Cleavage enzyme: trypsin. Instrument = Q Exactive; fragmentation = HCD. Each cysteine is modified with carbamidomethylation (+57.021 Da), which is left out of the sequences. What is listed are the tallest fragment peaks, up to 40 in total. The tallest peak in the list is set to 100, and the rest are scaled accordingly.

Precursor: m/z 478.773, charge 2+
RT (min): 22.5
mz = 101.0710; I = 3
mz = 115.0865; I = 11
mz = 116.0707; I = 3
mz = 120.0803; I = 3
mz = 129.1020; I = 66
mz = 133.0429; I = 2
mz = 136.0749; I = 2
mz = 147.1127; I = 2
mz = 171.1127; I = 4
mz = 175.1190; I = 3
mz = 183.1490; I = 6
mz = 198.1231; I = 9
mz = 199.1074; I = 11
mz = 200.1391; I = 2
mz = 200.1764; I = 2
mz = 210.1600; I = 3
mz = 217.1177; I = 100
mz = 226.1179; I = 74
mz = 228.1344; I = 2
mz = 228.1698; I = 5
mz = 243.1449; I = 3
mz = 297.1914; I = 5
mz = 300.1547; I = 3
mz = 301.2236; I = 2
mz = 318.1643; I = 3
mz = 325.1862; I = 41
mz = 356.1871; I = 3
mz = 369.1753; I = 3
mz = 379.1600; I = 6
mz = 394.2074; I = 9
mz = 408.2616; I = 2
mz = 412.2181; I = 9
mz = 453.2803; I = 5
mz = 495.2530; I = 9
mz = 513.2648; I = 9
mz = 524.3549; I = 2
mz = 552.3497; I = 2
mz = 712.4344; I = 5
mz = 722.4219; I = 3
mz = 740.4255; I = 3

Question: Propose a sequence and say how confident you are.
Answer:
1. KVPQVSTPT, 0.99

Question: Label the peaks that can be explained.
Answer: [(101.0710, "imm Q"), (199.1074, "y2-H2O"), (200.1764, "a2"), (210.1600, "b2-H2O"), (217.1177, "y2"), (228.1698, "b2"), (300.1547, "y3-H2O"), (318.1643, "y3"), (325.1862, "internal VPQ"), (412.2181, "internal PQVS"), (453.2803, "b4"), (513.2648, "internal PQVST"), (524.3549, "a5"), (552.3497, "b5"), (712.4344, "a7"), (722.4219, "b7-H2O"), (740.4255, "b7")]